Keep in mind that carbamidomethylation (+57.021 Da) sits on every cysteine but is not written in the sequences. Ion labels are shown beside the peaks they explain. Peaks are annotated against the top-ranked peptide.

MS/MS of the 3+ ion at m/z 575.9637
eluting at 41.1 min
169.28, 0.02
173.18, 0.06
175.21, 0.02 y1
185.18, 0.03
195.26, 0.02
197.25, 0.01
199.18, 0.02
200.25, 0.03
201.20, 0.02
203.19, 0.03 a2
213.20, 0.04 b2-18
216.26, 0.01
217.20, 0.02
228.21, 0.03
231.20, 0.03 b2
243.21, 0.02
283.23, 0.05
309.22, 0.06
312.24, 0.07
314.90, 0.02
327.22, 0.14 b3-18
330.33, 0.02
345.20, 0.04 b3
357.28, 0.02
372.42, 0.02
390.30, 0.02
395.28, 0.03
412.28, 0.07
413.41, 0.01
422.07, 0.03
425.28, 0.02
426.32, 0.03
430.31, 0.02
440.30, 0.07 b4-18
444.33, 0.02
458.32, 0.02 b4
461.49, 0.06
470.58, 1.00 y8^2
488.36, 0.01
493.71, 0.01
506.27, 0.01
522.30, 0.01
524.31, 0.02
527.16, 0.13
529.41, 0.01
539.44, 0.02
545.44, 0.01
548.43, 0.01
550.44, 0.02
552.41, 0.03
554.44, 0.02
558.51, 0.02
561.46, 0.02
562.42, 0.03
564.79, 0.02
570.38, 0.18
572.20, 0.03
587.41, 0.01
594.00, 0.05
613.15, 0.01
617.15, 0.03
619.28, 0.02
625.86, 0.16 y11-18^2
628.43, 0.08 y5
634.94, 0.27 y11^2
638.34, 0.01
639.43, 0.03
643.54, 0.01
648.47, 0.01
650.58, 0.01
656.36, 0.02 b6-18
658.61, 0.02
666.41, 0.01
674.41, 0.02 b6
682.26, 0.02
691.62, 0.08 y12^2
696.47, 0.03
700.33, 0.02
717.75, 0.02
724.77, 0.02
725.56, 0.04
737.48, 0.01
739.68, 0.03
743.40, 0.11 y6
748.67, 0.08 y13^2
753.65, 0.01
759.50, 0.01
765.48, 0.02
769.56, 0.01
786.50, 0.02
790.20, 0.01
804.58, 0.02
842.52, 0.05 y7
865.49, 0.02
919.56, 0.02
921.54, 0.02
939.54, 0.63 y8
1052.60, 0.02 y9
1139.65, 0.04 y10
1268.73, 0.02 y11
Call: ETNLESIPVDTHSKR 99%
Modifications: none
Molecular formula: C72H120N22O27
Theoretical neutral mass: 1724.8693 Da
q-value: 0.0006
From protein: Vimentin (VIM, A0A6J0UNM8)
Position in protein: 424-438
Protein's organism: Pogona vitticeps
Order not fixed by the main ion series: E1-T2, T11-K14

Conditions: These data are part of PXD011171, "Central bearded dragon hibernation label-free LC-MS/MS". The material is from Pogona vitticeps. The digesting enzyme was trypsin. Data acquired on Orbitrap Fusion Lumos. The fragment scans are low resolution (about ±0.5 m/z).